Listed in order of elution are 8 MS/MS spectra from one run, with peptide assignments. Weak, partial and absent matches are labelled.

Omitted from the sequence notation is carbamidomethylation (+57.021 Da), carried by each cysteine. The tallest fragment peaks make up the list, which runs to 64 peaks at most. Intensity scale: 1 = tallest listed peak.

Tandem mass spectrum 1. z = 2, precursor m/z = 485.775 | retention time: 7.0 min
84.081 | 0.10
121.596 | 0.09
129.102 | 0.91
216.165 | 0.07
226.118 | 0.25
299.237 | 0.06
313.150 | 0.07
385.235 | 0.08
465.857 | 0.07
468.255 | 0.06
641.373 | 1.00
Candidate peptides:
#1 KSNANALPR (confidence 0.60)
Observed mass: 969.535 Da
Assigned peaks: 84.081: imm(K-NH3) | 313.150: b3-NH3 | 641.373: y6

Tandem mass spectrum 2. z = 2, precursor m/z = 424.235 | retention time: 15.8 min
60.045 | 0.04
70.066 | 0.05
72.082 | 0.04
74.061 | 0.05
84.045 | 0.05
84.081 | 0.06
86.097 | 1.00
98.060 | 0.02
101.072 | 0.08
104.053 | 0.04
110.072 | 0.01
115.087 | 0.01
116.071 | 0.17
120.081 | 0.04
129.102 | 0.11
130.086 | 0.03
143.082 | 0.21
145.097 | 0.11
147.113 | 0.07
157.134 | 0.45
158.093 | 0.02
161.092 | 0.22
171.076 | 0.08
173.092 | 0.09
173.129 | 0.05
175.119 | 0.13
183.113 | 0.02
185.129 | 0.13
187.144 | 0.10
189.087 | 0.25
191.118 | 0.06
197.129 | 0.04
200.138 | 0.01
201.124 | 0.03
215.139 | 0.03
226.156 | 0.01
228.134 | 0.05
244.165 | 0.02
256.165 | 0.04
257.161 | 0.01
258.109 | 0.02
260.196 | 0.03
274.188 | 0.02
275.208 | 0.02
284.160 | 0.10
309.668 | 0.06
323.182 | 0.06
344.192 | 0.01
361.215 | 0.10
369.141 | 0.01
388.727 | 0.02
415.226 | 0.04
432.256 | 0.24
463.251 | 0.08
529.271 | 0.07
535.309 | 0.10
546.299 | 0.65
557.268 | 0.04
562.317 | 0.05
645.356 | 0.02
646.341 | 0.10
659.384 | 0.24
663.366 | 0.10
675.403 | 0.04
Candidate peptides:
#1 STINASVR (confidence 0.95)
PTMs: none
Molecular formula: C34H62N12O13
Calculated mass: 846.4559 Da
Bond coverage: 6 of 7
Observed mass: 846.455 Da
Assigned peaks: 60.045: a1 | 72.082: imm(V) | 74.061: imm(T) | 86.097: imm(L/I) | 158.093: y1-NH3 | 161.092: a2 | 171.076: b2-H2O | 175.119: y1 | 187.144: internal-TI-CO | 189.087: b2 | 197.129: internal-TI-H2O | 200.138: internal-IN-CO | 215.139: internal-TI | 228.134: internal-IN | 257.161: y2-NH3 | 274.188: y2 | 284.160: b3-H2O | 344.192: y3-NH3 | 361.215: y3 | 415.226: precursor-H2O++ | 432.256: y4 | 529.271: y5-NH3 | 546.299: y5 | 659.384: y6

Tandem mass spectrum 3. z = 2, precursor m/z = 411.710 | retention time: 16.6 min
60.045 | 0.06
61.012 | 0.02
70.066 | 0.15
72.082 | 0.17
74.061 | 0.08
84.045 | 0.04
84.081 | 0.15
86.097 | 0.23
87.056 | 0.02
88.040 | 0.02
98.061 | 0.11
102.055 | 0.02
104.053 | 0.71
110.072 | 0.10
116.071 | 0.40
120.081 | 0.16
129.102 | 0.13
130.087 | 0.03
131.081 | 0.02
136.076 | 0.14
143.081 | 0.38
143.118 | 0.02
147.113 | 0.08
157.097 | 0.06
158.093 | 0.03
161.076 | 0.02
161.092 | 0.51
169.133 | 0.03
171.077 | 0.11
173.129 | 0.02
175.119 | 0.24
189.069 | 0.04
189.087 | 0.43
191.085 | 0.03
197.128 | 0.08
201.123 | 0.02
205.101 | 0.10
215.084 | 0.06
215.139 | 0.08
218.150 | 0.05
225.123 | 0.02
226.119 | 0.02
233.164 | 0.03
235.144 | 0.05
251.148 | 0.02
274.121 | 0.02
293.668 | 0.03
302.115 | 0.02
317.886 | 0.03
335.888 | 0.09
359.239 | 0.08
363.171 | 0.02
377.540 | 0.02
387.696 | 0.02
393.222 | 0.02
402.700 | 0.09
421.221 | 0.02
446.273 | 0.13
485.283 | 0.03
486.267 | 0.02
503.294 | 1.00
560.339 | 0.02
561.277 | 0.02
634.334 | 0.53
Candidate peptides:
#1 STMGSAIR (confidence 0.90)
PTMs: none
Molecular formula: C32H59N11O12S
Calculated mass: 821.4065 Da
Bond coverage: 5 of 7
Observed mass: 821.405 Da
Assigned peaks: 60.045: a1 | 74.061: imm(T) | 86.097: imm(L/I) | 104.053: imm(M) | 158.093: y1-NH3 | 161.092: a2 | 171.077: b2-H2O | 175.119: y1 | 189.069: internal-MG | 189.087: b2 | 302.115: b3-H2O | 359.239: y3 | 446.273: y4 | 485.283: y5-H2O | 486.267: y5-NH3 | 503.294: y5 | 634.334: y6

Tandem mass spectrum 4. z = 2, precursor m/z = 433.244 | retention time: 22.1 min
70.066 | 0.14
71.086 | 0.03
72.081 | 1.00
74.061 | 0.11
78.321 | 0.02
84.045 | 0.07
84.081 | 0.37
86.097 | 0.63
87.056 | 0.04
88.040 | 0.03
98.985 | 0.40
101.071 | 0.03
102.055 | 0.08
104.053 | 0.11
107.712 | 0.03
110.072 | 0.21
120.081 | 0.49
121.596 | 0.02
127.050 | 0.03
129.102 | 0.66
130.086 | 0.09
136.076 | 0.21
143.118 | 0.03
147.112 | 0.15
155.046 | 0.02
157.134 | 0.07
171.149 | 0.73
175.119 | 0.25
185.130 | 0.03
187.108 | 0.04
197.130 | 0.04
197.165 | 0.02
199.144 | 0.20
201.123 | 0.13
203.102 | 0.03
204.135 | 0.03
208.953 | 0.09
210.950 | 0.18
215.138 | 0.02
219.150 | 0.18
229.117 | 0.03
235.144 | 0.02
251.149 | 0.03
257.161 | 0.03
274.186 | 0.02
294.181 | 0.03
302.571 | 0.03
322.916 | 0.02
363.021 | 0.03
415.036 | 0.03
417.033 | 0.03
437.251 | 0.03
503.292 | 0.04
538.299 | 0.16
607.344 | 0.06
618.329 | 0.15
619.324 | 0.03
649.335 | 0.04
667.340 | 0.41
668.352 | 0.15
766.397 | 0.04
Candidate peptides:
#1 VVETYVR (confidence 0.95)
PTMs: none
Molecular formula: C39H64N10O12
Calculated mass: 864.4705 Da
Bond coverage: 5 of 6
Observed mass: 864.473 Da
Assigned peaks: 72.081: imm(V) | 74.061: imm(T) | 84.045: imm(E-H2O) | 102.055: imm(E) | 136.076: imm(Y) | 171.149: a2 | 175.119: y1 | 199.144: b2 | 257.161: y2-NH3 | 274.186: y2 | 437.251: y3 | 538.299: y4 | 649.335: y5-H2O | 667.340: y5

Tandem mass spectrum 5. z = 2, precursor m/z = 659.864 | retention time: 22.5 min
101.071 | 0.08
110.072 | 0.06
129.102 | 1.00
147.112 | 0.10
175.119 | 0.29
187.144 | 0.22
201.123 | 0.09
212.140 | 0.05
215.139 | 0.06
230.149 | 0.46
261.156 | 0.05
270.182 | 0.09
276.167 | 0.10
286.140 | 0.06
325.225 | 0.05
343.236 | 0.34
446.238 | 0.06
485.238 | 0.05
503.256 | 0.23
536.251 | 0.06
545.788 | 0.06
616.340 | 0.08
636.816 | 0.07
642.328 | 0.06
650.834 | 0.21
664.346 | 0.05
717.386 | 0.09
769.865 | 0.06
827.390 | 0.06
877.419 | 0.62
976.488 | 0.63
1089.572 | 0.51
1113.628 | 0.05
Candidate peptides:
#1 TKIVCTLGPSSR (confidence 0.99)
PTMs: only the fixed ones
Molecular formula: C55H99N17O18S
Calculated mass: 1317.7075 Da
Bond coverage: 8 of 11
Observed mass: 1317.713 Da
Assigned peaks: 175.119: y1 | 187.144: internal-TL-CO | 212.140: b2-H2O | 215.139: internal-TL | 230.149: b2 | 325.225: b3-H2O | 343.236: b3 | 446.238: y4 | 503.256: y5 | 616.340: y6 | 717.386: y7 | 877.419: y8 | 976.488: y9 | 1089.572: y10

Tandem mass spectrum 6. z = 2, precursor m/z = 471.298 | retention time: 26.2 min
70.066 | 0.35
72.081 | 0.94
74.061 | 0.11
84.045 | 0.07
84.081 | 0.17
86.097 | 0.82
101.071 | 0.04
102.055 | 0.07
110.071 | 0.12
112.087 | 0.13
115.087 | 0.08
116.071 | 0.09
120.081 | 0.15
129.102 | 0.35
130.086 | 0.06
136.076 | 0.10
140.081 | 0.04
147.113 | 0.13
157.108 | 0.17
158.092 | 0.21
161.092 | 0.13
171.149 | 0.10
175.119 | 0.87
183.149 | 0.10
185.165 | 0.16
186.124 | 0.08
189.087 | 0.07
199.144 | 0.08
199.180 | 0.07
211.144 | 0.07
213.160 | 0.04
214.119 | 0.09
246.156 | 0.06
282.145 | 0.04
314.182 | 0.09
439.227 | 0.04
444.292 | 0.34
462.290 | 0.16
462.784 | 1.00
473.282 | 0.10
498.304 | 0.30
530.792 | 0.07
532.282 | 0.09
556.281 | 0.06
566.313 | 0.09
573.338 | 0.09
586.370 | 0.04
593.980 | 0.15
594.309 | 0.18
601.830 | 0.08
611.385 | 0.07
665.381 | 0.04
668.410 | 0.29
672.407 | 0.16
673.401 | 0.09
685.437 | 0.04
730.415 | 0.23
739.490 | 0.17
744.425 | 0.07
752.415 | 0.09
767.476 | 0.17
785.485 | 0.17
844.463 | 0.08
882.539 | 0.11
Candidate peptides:
#1 RIVEVVAR (confidence 0.90)
PTMs: none
Molecular formula: C41H76N14O11
Calculated mass: 940.5818 Da
Bond coverage: 6 of 7
Observed mass: 940.581 Da
Assigned peaks: 72.081: imm(V) | 84.045: imm(E-H2O) | 86.097: imm(L/I) | 102.055: imm(E) | 112.087: imm(R-NH3) | 157.108: y1-H2O | 158.092: y1-NH3 | 171.149: internal-VV-CO | 175.119: y1 | 185.165: internal-IV-CO | 199.144: internal-VV | 213.160: internal-IV | 246.156: y2 | 444.292: y4 | 462.290: precursor-H2O++ | 462.784: precursor-NH3++ | 498.304: b4 | 573.338: y5 | 672.407: y6 | 767.476: b7 | 785.485: y7

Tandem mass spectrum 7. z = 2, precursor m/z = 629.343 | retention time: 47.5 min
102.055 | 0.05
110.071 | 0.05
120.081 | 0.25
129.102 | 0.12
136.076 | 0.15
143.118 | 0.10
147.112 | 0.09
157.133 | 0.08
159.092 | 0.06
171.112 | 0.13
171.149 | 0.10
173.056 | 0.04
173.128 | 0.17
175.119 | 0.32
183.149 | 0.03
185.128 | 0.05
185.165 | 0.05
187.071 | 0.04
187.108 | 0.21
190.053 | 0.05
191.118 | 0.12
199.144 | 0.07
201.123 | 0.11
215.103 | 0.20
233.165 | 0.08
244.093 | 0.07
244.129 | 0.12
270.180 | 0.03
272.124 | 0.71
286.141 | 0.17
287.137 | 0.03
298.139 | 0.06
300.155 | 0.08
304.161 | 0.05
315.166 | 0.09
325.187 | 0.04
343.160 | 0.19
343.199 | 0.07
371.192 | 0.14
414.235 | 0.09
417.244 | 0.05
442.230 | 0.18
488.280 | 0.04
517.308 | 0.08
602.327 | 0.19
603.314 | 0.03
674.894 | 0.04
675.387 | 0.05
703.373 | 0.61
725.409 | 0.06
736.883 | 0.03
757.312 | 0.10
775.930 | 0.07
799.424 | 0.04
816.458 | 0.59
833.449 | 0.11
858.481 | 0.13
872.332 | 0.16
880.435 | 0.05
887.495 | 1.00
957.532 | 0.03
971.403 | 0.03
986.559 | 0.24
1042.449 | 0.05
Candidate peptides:
#1 GDVIAVTNALER (confidence 0.98)
PTMs: none
Molecular formula: C53H92N16O19
Calculated mass: 1256.6725 Da
Bond coverage: 8 of 11
Observed mass: 1256.671 Da
Assigned peaks: 102.055: imm(E) | 173.056: b2 | 175.119: y1 | 244.129: a3 | 272.124: b3 | 287.137: y2-NH3 | 304.161: y2 | 315.166: internal-VTN | 417.244: y3 | 488.280: y4 | 602.327: y5 | 703.373: y6 | 986.559: y9

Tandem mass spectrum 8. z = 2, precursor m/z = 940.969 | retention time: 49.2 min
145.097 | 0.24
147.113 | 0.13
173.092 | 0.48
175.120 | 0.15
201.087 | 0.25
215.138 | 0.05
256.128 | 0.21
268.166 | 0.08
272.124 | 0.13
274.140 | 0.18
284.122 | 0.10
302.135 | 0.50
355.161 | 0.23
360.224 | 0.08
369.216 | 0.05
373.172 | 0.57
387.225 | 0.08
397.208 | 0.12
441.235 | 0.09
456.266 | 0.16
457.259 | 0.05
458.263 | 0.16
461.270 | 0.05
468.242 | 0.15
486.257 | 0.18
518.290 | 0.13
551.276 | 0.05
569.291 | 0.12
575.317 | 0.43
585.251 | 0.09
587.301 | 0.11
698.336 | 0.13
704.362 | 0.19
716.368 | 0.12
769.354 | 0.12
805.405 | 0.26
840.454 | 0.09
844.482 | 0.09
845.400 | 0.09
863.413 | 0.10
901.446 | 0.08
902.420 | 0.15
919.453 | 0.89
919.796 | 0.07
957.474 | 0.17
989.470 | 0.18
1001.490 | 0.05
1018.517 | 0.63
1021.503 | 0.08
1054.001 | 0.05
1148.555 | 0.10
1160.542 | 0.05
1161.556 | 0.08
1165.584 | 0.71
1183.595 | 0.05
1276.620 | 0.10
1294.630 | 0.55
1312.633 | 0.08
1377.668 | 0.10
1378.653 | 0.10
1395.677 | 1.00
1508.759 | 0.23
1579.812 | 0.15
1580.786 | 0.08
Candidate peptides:
#1 TVDSLAEFVNTEGGTNVK (confidence 0.99)
PTMs: none
Molecular formula: C80H129N21O31
Calculated mass: 1879.9163 Da
Bond coverage: 11 of 17
Observed mass: 1879.923 Da
Assigned peaks: 147.113: y1 | 173.092: internal-AE-CO | 201.087: internal-AE | 284.122: internal-VDS-H2O | 302.135: internal-VDS | 360.224: y3 | 461.270: y4 | 518.290: y5 | 569.291: b6-H2O | 575.317: y6 | 587.301: b6 | 698.336: b7-H2O | 704.362: y7 | 805.405: y8 | 845.400: b8-H2O | 863.413: b8 | 901.446: y9-H2O | 902.420: y9-NH3 | 919.453: y9 | 1001.490: y10-NH3 | 1018.517: y10 | 1148.555: y11-NH3 | 1160.542: b11-NH3 | 1165.584: y11 | 1276.620: y12-H2O | 1294.630: y12

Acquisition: Digestion was done with trypsin. MS/MS acquired on Q Exactive HF.